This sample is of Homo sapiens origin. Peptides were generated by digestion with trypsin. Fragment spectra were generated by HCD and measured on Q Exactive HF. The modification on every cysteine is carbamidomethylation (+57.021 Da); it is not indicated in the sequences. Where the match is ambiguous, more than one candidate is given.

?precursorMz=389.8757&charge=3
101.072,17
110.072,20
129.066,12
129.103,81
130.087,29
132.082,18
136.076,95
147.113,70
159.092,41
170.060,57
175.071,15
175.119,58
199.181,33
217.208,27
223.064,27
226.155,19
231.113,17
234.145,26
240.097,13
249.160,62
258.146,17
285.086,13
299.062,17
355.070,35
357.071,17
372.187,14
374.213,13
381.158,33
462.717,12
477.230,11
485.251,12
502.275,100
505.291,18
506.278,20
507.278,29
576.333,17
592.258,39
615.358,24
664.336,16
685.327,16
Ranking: {"LIQQGADAHSK": "90%"}
Modified residues: none
Mass error: +0.8 ppm
Bond coverage: 3 of 10
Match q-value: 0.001
Source protein: Hamartin (TSC1, Q92574)
Protein positions: 652-662
Measured neutral mass: 1166.605 Da
Order taken from the database: L1-Q4, G5-H9
Assigned peaks: 129.103 is y1-H2O | 147.113 is y1 | 199.181 is a2 | 130.087 is y1-NH3 | 234.145 is y2 | 110.072 is immonium H | 101.072 is immonium Q | 685.327 is y7 | 462.717 is y9-NH3^2